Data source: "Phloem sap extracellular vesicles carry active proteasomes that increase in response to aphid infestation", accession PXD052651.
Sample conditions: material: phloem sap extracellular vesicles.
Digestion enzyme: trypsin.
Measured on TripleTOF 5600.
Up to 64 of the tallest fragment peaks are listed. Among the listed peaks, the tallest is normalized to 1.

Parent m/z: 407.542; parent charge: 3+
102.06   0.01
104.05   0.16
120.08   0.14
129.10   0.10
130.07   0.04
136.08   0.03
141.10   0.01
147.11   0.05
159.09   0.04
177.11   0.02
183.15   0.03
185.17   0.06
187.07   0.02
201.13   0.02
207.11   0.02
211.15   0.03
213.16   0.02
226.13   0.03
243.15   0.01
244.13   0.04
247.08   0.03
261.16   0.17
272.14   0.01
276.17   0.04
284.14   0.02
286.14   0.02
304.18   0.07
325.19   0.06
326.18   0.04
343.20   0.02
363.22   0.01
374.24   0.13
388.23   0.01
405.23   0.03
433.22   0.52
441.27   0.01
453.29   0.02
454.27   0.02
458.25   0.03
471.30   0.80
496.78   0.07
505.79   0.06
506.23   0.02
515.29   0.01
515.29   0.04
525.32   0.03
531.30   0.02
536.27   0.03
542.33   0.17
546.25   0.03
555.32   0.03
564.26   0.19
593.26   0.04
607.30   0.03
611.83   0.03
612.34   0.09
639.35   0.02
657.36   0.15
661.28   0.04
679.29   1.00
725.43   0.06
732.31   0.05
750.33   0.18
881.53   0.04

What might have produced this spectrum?
RFEMDAPLNK [99%]

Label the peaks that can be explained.
147.11 y1, 261.16 y2, 374.24 y3, 471.30 y4, 542.33 y5, 657.36 y6, 304.18 b2, 433.22 b3, 564.26 b4, 679.29 b5, 750.33 b6, 129.10 y1-H2O, 243.15 y2-H2O, 244.13 y2-NH3, 454.27 y4-NH3, 639.35 y6-H2O, 546.25 b4-H2O, 661.28 b5-H2O, 732.31 b6-H2O, 405.23 a3, 536.27 a4, 183.15 internal PL-CO, 187.07 internal DA, 211.15 internal PL, 247.08 internal MD, 325.19 internal PLN, 104.05 imm(M), 120.08 imm(F)

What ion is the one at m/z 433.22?
What appears at m/z 433.22 is b3, namely the first 3 residues (RFE), charge 1+.

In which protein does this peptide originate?
12-oxophytodienoate reductase 2-like (E6C27_scaffold485G00730, A0A5A7VPK0), residues 339 to 348.

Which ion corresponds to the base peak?
The peak at m/z 679.29 is b5: the first 5 residues (RFEMD), charge 1+.